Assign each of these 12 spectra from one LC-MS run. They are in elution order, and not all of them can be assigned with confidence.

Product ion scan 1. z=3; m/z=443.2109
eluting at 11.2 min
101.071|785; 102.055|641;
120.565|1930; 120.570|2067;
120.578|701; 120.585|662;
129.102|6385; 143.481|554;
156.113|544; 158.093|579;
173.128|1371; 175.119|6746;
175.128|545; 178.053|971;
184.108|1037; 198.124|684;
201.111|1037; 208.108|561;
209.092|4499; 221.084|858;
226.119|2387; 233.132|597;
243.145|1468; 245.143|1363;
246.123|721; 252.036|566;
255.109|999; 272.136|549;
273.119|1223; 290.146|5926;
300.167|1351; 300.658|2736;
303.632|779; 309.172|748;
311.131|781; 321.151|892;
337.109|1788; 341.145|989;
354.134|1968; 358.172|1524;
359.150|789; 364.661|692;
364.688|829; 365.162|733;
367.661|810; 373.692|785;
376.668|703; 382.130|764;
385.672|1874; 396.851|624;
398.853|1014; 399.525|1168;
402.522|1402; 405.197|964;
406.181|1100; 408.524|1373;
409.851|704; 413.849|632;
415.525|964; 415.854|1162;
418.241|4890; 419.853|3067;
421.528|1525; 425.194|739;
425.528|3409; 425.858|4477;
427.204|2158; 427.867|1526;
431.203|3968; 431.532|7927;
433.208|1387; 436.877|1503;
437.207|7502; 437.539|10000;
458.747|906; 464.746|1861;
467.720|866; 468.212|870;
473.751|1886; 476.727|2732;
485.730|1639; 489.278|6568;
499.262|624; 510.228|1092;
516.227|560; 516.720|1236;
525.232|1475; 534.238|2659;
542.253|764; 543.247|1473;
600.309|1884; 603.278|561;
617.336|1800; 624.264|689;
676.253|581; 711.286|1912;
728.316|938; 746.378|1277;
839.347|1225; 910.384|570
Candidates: {"NKDSIEQAKDR, carrying an aluminium ion in place of three protons (+23.958 Da) at an undetermined site": 0.85}
Matched peaks: 101.071 [immonium Q], 158.093 [y1-NH3], 175.119 [y1], 201.111 [y3-NH3++], 226.119 [b2-NH3], 243.145 [b2], 245.143 [y4++], 272.136 [y2-H2O], 273.119 [y2-NH3], 290.146 [y2], 300.167 [y5-H2O++], 300.658 [y5-NH3++], 309.172 [y5++], 341.145 [b3-NH3], 358.172 [b3], 376.668 [y6-H2O++], 385.672 [y6++], 405.197 [y10+++], 418.241 [y3], 433.208 [y7-H2O++], 437.207 [precursor-H2O+++], 437.539 [precursor-NH3+++], 476.727 [y8-H2O++], 485.730 [y8++], 489.278 [y4], 534.238 [y9-H2O++], 543.247 [y9++], 600.309 [y5-NH3], 617.336 [y5], 711.286 [b6], 839.347 [b7], 910.384 [b8]

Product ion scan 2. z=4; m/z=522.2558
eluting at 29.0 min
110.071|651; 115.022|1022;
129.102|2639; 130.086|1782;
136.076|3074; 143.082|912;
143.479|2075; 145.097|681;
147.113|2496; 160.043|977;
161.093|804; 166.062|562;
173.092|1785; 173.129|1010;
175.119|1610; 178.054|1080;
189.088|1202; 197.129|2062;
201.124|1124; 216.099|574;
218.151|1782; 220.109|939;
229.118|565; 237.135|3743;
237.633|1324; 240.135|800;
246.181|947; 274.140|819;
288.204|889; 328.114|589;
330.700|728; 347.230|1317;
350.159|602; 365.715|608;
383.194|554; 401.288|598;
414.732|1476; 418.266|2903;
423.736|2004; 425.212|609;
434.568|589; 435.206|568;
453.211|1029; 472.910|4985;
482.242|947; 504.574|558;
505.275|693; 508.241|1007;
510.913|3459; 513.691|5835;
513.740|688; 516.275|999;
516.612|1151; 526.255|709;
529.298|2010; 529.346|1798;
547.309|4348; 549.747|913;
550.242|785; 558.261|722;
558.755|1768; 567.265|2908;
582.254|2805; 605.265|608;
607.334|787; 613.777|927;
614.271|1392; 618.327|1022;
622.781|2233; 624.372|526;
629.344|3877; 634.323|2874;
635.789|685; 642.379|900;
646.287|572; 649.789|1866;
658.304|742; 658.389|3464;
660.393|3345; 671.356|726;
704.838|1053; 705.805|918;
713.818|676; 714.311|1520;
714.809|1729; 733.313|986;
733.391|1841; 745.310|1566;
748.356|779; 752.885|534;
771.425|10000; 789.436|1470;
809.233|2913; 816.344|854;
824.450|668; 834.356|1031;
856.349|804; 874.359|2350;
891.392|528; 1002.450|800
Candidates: {"VHSEEYEKNQAE[Dehydrated]IEATVK": 0.80, "VHSEEYE[Dehydrated]KNQAEIEATVK": 0.05}
The peaks do not settle the modification site.
Matched peaks for the leading candidate: 110.071 [immonium H], 129.102 [y1-H2O], 130.086 [y1-NH3], 136.076 [immonium Y], 145.097 [internal AT-CO], 147.113 [y1], 173.092 [internal AT], 201.124 [y4-NH3++], 237.135 [b2], 246.181 [y2], 330.700 [y6++], 347.230 [y3], 418.266 [y4], 425.212 [a4], 453.211 [b4], 529.298 [y5-H2O], 547.309 [y5], 549.747 [b9-H2O++], 550.242 [b9-NH3++], 558.755 [b9++], 582.254 [b5], 613.777 [b10-H2O++], 622.781 [b10++], 642.379 [y6-H2O], 649.789 [b11-NH3++], 658.304 [b11++], 660.393 [y6], 671.356 [y12++], 713.818 [b12++], 745.310 [b6], 752.885 [y13++], 771.425 [y7], 824.450 [y8-H2O], 856.349 [b7-H2O], 874.359 [b7], 1002.450 [b8]

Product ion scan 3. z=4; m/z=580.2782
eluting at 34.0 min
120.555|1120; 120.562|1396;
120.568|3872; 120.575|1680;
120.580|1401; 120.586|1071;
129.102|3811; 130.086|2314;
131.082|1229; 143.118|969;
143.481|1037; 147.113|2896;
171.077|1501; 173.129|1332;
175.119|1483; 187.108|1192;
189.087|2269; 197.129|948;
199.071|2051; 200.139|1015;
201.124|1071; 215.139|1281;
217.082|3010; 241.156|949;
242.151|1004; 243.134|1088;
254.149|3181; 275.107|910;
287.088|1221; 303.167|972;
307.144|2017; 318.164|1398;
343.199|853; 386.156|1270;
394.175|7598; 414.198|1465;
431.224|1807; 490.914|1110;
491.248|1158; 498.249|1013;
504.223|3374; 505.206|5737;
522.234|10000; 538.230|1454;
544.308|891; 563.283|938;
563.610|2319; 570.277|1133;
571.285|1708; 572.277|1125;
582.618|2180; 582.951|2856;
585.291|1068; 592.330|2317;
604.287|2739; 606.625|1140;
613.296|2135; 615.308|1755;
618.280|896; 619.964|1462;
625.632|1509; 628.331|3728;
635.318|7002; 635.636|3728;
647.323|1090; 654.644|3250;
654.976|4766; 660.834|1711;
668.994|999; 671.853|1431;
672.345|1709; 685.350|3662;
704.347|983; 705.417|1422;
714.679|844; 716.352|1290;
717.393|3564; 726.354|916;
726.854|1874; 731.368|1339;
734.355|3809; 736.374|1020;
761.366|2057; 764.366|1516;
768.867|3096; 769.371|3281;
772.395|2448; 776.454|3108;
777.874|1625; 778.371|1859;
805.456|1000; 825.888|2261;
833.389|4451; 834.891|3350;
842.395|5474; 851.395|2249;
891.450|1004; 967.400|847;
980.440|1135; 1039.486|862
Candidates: {"GTIANDKGEH[Oxidation]VSIESEIQSC[Carbamidomethyl]K": 0.70}
Matched peaks: 129.102 [y1-H2O], 130.086 [y1-NH3], 131.082 [a2], 147.113 [y1], 173.129 [internal SI-CO], 187.108 [internal VS], 189.087 [internal ES-CO], 197.129 [internal TI-H2O], 199.071 [internal ES-H2O], 201.124 [internal SI], 215.139 [internal TI], 217.082 [internal ES], 242.151 [internal IQ], 243.134 [internal IE], 254.149 [b3-H2O], 307.144 [y2], 318.164 [y5++], 343.199 [b4], 394.175 [y3], 414.198 [internal IAND], 504.223 [y4-H2O], 505.206 [y4-NH3], 522.234 [y4], 572.277 [b6], 582.951 [y15+++], 604.287 [b12-H2O++], 613.296 [b12++], 635.318 [y5], 660.834 [b13-H2O++], 734.355 [b14++], 764.366 [y6], 768.867 [b15-H2O++], 769.371 [b15-NH3++], 777.874 [b15++], 778.371 [b15++ 13C], 833.389 [y7-H2O], 842.395 [b16++], 851.395 [y7], 980.440 [y8], 1039.486 [b10]

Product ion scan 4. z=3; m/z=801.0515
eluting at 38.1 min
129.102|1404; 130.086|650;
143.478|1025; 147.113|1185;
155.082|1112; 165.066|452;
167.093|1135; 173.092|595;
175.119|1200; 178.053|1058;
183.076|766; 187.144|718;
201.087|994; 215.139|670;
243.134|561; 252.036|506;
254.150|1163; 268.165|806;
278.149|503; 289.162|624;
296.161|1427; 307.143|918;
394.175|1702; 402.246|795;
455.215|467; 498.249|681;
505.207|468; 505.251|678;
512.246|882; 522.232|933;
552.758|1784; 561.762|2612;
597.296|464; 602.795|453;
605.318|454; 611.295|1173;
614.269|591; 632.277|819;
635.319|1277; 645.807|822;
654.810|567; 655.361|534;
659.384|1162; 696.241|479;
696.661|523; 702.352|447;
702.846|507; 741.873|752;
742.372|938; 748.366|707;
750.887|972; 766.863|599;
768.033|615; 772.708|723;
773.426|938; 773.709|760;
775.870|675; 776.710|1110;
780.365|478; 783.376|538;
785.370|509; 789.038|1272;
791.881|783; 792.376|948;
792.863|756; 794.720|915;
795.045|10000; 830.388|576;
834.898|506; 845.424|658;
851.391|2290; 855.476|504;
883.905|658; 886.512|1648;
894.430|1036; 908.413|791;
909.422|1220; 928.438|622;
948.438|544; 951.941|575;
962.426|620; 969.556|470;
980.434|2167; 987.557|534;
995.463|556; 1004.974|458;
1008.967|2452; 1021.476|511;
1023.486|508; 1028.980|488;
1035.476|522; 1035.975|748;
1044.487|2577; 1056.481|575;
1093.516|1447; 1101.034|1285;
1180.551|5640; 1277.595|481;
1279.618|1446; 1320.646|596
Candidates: {"GTIANDKGEHVWIESEIQSC[Carbamidomethyl]K": 0.75}
Matched peaks: 129.102 [y1-H2O], 130.086 [y1-NH3], 147.113 [y1], 254.150 [b3-H2O], 307.143 [y2], 394.175 [y3], 505.207 [y4-NH3], 512.246 [b10++], 522.232 [y4], 635.319 [y5], 645.807 [b12-H2O++], 654.810 [b12++], 702.352 [b13-H2O++], 702.846 [b13-NH3++], 748.366 [y19+++], 775.870 [b14++], 795.045 [precursor-H2O+++], 851.391 [y7], 962.426 [y8-H2O], 980.434 [y8], 1021.476 [y17-NH3++], 1023.486 [b10], 1056.481 [y18-H2O++], 1093.516 [y9]

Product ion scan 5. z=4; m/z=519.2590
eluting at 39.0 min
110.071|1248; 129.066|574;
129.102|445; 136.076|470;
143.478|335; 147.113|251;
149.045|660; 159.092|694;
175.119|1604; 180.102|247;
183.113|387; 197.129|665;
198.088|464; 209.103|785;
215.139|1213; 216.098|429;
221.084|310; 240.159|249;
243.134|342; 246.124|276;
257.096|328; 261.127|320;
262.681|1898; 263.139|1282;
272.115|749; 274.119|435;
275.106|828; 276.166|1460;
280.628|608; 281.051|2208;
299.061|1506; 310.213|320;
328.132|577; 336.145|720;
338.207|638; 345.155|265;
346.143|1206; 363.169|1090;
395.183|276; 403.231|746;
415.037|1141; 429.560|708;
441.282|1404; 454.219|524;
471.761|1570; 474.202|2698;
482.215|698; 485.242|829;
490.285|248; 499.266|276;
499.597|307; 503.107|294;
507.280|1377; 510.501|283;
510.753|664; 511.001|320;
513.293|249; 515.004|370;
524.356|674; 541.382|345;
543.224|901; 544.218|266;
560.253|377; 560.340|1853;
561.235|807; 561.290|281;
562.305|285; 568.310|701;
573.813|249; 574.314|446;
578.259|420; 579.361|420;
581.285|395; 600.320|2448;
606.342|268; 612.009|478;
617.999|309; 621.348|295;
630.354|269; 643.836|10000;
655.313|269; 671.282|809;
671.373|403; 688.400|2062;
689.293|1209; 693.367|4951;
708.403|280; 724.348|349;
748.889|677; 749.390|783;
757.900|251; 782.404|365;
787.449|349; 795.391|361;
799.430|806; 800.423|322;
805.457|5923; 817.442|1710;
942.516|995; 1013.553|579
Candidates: {"[Acetyl]-MTAQSQVSWAHPEYIKR": 0.85}
Matched peaks: 110.071 [immonium H], 136.076 [immonium Y], 159.092 [immonium W], 175.119 [y1], 198.088 [internal QS-H2O], 209.103 [internal AH], 216.098 [internal QS], 246.124 [internal SW-CO], 257.096 [b2-H2O], 274.119 [internal SW], 275.106 [b2], 328.132 [b3-H2O], 345.155 [internal SWA], 346.143 [b3], 395.183 [internal WAH], 403.231 [y6++], 429.560 [y10+++], 471.761 [y7++], 474.202 [b4], 482.215 [internal SWAH], 507.280 [y8++], 515.004 [precursor-NH3++++], 543.224 [b5-H2O], 561.235 [b5], 579.361 [y4], 600.320 [y9++], 643.836 [y10++], 671.282 [b6-H2O], 689.293 [b6], 693.367 [y11++], 708.403 [y5], 748.889 [y12-NH3++], 749.390 [y12-NH3++ 13C], 787.449 [y6-H2O], 805.457 [y6], 942.516 [y7], 1013.553 [y8]

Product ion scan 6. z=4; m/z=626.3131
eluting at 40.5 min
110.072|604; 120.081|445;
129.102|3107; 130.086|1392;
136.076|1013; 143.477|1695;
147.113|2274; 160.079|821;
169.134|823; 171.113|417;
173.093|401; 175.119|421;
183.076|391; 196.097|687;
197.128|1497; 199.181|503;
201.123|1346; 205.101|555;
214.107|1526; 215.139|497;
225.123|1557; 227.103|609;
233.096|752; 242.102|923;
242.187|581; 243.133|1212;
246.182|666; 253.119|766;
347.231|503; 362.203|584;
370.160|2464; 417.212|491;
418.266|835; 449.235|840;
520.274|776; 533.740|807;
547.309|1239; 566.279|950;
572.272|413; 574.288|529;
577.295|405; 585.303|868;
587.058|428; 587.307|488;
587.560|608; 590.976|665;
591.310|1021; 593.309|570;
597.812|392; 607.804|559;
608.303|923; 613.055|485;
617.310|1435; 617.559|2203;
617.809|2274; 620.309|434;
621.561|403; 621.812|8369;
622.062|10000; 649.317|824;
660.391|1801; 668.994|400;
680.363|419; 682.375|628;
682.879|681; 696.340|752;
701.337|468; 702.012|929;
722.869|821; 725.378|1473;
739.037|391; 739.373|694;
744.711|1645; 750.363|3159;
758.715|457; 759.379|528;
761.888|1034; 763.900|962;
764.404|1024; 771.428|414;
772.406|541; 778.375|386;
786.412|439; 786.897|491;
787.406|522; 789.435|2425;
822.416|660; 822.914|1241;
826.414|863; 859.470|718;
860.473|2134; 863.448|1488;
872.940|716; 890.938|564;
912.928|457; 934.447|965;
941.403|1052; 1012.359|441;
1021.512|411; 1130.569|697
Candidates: {"[Acetyl]-DLKVHSEEYEKNQAEIEATVK": 0.85}
Matched peaks: 110.072 [immonium H], 129.102 [y1-H2O], 130.086 [y1-NH3], 136.076 [immonium Y], 147.113 [y1], 173.093 [internal AT], 201.123 [y4-NH3++], 242.187 [internal LK], 243.133 [a2], 246.182 [y2], 253.119 [b2-H2O], 347.231 [y3], 417.212 [b7-H2O++], 418.266 [y4], 547.309 [y5], 572.272 [b9++], 587.058 [y20++++], 587.307 [y20++++ 13C], 587.560 [y20++++ 13C2], 621.812 [precursor-H2O++++], 622.062 [precursor-NH3++++], 660.391 [y6], 668.994 [y17+++], 680.363 [y12++], 702.012 [y18+++], 744.711 [y19+++], 761.888 [y13++], 771.428 [y7-H2O], 772.406 [y7-NH3], 789.435 [y7], 826.414 [y14++], 860.473 [y8], 890.938 [y15++], 912.928 [b15-H2O++], 934.447 [y16++]

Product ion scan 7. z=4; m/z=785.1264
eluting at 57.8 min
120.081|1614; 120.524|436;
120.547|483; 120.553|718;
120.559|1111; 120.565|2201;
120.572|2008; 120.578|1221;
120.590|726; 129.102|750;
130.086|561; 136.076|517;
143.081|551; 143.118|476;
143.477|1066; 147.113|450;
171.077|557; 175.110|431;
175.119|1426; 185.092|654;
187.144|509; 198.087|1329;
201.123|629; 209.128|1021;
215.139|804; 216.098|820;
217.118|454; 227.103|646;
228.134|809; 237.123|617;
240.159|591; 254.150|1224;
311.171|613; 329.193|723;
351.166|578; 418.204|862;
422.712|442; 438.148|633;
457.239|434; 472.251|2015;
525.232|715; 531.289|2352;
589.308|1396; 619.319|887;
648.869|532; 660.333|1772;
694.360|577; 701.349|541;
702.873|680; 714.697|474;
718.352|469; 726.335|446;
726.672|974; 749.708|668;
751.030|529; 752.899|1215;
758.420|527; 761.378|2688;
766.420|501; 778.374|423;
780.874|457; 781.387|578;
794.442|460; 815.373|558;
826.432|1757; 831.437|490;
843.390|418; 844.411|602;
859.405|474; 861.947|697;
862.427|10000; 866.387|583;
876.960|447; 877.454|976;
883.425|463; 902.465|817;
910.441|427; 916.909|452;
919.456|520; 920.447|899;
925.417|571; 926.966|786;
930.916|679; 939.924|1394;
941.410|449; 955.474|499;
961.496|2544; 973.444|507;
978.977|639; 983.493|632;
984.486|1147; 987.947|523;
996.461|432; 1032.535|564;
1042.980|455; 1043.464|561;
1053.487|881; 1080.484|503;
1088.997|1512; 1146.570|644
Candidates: {"[Carbamidomethyl]-GTLQTMM[Oxidation]AENIRDNTELNAVTTELQDR": 0.35, "[Carbamidomethyl]-GTLQTM[Oxidation]MAENIRDNTELNAVTTELQDR": 0.30}
The peaks do not settle the modification site.
Matched peaks for the leading candidate: 175.119 [y1], 187.144 [internal TL-CO], 198.087 [b2-H2O], 201.123 [internal VT], 215.139 [internal TL], 216.098 [b2], 228.134 [internal NI], 311.171 [b3-H2O], 418.204 [y3], 422.712 [y7-H2O++], 457.239 [b4], 472.251 [y8-H2O++], 531.289 [y4], 660.333 [y5], 701.349 [y18+++], 761.378 [y6], 780.874 [precursor-NH3++++], 844.411 [y7-H2O], 862.427 [y7], 866.387 [b15-H2O++], 930.916 [b16-H2O++], 939.924 [b16++], 961.496 [y8], 987.947 [b17-NH3++], 996.461 [b17++], 1032.535 [y9], 1053.487 [b18++], 1080.484 [b19-NH3++], 1088.997 [b19++], 1146.570 [y10]

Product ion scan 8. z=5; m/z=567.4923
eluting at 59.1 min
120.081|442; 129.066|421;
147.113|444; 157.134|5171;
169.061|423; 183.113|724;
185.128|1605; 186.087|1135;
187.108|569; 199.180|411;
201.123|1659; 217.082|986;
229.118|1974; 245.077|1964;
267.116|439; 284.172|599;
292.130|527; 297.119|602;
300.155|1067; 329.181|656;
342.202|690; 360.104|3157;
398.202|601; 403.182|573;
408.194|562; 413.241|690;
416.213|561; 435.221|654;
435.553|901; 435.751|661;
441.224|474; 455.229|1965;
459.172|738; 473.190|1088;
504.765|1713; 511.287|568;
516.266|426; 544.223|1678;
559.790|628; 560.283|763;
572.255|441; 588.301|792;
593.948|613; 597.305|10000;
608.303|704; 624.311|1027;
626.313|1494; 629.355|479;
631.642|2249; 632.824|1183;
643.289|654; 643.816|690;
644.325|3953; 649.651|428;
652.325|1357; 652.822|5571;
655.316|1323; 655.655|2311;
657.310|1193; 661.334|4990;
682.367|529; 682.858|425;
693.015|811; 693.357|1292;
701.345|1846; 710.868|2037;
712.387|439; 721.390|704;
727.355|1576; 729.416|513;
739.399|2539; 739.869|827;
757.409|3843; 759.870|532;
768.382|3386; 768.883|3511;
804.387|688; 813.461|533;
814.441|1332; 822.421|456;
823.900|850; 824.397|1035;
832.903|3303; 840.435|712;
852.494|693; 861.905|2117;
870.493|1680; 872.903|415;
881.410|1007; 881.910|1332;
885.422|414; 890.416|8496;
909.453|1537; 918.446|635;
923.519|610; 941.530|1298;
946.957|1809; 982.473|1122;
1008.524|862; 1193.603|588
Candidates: {"AGLSSIDLLALDEDVQGQVSESHK[Carbamidomethyl]HK": 0.30, "AGLSSIDLLALDEDVQGQVSESH[Carbamidomethyl]KHK": 0.30, "AGLSSIDLLALDEDVQGQVSE[Carbamidomethyl]SHKHK": 0.10}
The peaks do not settle the modification site.
Matched peaks for the leading candidate: 129.066 [b2], 147.113 [y1], 157.134 [internal LA-CO], 183.113 [internal LS-H2O], 185.128 [internal LA], 186.087 [internal QG], 187.108 [internal VS], 201.123 [internal LS], 217.082 [internal SE], 229.118 [internal ID], 245.077 [internal DE], 284.172 [y2], 300.155 [internal ALD], 329.181 [b4], 342.202 [internal IDL], 360.104 [internal DED], 398.202 [b5-H2O], 403.182 [internal SSID], 413.241 [internal DLLA], 416.213 [b5], 441.224 [y11+++], 455.229 [y7++], 459.172 [internal DEDV], 473.190 [internal LDED], 504.765 [y8++], 511.287 [b6-H2O], 559.790 [y9-H2O++], 560.283 [y9-NH3++], 588.301 [y10-H2O++], 593.948 [y15+++], 597.305 [y10++], 626.313 [b7-H2O], 631.642 [y16+++], 644.325 [b7], 652.325 [y11-H2O++], 652.822 [y11-NH3++], 655.316 [y17+++], 655.655 [y17+++ 13C], 661.334 [y11++], 693.015 [y18+++], 710.868 [y12++], 729.416 [a8], 739.399 [b8-H2O], 757.409 [b8], 759.870 [y13-NH3++], 768.382 [y13++], 768.883 [y13++ 13C], 822.421 [y6], 823.900 [y14-H2O++], 824.397 [y14-NH3++], 832.903 [y14++], 870.493 [b9], 881.410 [y15-H2O++], 881.910 [y15-NH3++], 890.416 [y15++], 909.453 [y7], 923.519 [b10-H2O], 941.530 [b10], 946.957 [y16++], 982.473 [y17++], 1008.524 [y8], 1193.603 [y10]

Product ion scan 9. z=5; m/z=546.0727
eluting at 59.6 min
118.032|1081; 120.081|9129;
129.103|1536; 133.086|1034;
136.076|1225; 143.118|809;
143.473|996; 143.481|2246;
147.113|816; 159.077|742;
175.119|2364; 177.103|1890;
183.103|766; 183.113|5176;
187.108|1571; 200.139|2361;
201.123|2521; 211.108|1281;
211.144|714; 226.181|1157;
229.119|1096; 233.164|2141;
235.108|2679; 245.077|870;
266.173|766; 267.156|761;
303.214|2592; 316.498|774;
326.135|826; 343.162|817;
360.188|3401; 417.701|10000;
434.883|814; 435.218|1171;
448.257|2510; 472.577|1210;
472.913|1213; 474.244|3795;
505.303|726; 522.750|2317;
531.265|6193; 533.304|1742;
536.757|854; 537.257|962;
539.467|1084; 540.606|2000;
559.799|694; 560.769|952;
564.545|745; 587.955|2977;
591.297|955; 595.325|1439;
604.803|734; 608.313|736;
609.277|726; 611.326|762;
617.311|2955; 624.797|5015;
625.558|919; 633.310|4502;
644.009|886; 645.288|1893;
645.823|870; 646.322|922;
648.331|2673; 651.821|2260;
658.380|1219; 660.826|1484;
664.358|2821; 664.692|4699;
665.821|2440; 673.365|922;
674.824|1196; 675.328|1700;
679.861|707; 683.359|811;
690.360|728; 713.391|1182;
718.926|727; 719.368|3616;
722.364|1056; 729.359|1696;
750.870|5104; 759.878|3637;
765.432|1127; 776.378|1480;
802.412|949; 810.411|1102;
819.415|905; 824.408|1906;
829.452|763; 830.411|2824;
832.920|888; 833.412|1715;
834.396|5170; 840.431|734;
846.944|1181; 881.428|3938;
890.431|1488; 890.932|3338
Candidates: {"EVDEINKQLQLLGFNIDADTEKR, carrying a calcium ion in place of two protons (+37.947 Da) at an undetermined site": 0.90}
Matched peaks: 120.081 [immonium F], 175.119 [y1], 201.123 [a2], 211.108 [b2-H2O], 229.119 [b2], 267.156 [y4++], 303.214 [y2], 316.498 [y8+++], 343.162 [internal NID], 360.188 [y6++], 417.701 [y7++], 474.244 [y8++], 522.750 [y9-NH3++], 531.265 [y9++], 533.304 [y4], 604.803 [y10++], 609.277 [b10-H2O++], 624.797 [y11-NH3++], 633.310 [y11++], 648.331 [y5], 665.821 [b11-H2O++], 674.824 [b11++], 675.328 [b11++ 13C], 719.368 [y6], 722.364 [b12-H2O++], 750.870 [b13-H2O++], 759.878 [b13++], 824.408 [b14-H2O++], 833.412 [b14++], 834.396 [y7], 881.428 [b15-H2O++], 890.431 [b15++]

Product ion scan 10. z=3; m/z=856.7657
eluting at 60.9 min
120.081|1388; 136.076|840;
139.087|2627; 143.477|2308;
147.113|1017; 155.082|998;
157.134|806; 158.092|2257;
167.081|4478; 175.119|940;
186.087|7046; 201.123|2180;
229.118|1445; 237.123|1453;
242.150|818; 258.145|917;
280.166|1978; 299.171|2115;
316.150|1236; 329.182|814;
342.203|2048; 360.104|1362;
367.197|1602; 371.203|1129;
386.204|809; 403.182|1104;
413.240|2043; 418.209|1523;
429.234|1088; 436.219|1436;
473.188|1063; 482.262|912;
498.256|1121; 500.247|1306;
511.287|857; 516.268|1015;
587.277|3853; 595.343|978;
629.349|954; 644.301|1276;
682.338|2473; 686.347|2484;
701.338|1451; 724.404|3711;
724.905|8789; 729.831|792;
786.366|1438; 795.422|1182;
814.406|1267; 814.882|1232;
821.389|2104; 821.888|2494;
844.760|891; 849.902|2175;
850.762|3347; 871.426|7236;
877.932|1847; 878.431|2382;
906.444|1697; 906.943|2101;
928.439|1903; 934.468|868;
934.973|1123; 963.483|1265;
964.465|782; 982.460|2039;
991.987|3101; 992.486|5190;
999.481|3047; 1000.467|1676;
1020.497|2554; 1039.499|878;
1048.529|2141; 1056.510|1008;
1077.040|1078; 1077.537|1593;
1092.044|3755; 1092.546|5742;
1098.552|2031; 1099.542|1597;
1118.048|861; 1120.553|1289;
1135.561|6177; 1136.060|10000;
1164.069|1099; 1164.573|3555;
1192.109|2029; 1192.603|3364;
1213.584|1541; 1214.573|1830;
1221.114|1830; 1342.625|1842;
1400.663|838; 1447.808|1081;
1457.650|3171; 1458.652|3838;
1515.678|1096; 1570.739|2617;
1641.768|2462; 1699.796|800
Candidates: none found

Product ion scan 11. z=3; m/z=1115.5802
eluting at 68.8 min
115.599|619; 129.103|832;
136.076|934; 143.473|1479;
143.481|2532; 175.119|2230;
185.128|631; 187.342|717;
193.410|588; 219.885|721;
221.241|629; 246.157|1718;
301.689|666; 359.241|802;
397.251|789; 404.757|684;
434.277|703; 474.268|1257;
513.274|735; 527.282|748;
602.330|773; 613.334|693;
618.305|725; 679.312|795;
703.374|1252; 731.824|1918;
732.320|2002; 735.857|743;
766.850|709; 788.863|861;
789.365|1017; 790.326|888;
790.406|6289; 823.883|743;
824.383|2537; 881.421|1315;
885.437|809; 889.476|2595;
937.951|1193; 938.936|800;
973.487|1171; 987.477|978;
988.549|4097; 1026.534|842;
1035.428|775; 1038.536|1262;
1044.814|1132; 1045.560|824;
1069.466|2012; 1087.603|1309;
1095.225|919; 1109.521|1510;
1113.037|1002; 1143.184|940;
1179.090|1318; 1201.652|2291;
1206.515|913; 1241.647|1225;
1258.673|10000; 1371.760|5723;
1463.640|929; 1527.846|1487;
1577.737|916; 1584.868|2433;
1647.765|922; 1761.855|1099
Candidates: {"M[Oxidation]K[Trimethyl]PGC[Carbamidomethyl]EQFAVAADIALGGVLGNVVVSTQDIAR": 0.60, "MK[Trimethyl]P[Oxidation]GC[Carbamidomethyl]EQFAVAADIALGGVLGNVVVSTQDIAR": 0.20}
The peaks do not settle the modification site.
Matched peaks for the leading candidate: 175.119 [y1], 185.128 [internal IA], 246.157 [y2], 359.241 [y3], 474.268 [y4], 602.330 [y5], 703.374 [y6], 788.863 [b14++], 789.365 [b14++ 13C], 790.406 [y7], 824.383 [b15++], 889.476 [y8], 937.951 [b18++], 987.477 [b19++], 988.549 [y9], 1087.603 [y10], 1179.090 [b23++], 1201.652 [y11], 1241.647 [y12-NH3], 1258.673 [y12], 1371.760 [y13], 1463.640 [b13], 1527.846 [y15], 1584.868 [y16], 1647.765 [b15]

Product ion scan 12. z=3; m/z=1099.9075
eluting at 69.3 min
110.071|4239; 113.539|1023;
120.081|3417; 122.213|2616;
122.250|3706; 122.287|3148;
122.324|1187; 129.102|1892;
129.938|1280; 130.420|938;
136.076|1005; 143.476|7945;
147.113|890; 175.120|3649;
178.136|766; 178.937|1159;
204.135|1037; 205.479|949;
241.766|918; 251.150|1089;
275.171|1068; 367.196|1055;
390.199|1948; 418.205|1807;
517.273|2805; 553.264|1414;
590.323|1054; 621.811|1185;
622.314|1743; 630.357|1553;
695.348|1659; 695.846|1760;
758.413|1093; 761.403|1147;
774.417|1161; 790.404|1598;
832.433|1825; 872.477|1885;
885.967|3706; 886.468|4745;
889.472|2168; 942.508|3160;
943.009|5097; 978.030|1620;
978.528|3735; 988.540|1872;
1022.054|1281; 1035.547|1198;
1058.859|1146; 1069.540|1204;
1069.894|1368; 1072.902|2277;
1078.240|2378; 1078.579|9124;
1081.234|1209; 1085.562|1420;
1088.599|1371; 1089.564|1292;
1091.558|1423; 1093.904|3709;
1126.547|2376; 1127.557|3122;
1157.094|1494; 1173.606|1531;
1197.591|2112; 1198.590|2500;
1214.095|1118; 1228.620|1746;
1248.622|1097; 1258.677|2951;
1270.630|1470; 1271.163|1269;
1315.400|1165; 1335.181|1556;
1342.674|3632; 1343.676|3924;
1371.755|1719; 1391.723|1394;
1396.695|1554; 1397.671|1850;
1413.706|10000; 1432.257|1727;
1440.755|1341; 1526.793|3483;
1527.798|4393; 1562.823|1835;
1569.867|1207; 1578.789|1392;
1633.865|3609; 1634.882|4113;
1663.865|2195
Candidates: {"M[Oxidation]GETVRPSSIVSFLLHIANENNLQIVQDR via the M+1 peak": 0.40}
Matched peaks: 110.071 [immonium H], 120.081 [immonium F], 175.120 [y1], 418.205 [y3], 517.273 [y4], 621.811 [b12-H2O++], 622.314 [b12-NH3++], 630.357 [y5], 695.348 [b13-H2O++], 695.846 [b13-NH3++], 758.413 [y6], 832.433 [y14++], 885.967 [b16++], 886.468 [b16++ 13C], 942.508 [b17++], 943.009 [b17++ 13C], 978.030 [b18++], 978.528 [b18++ 13C], 988.540 [y26+++], 1078.240 [precursor-CH4SO+++], 1078.579 [precursor-CH4SO+++ 13C], 1093.904 [precursor-NH3+++], 1173.606 [b11], 1228.620 [y10], 1342.674 [y11], 1343.676 [y11 13C], 1396.695 [y12-NH3], 1413.706 [y12], 1526.793 [y13], 1527.798 [y13 13C], 1569.867 [b15-CH4SO], 1633.865 [b15], 1634.882 [b15 13C], 1663.865 [y14]

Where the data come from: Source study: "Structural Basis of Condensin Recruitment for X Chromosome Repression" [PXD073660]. Species of origin: Caenorhabditis elegans. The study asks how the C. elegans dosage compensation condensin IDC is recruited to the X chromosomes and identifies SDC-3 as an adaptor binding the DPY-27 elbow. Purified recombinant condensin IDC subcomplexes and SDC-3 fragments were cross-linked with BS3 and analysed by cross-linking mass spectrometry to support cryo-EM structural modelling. Conditions of this sample: treatment: BS3 cross-linking; dose: 0.5 mM BS3; extract: in-gel trypsin digest of cross-linked bands. Digestion was done with trypsin. Analysis was carried out on Orbitrap Ascend.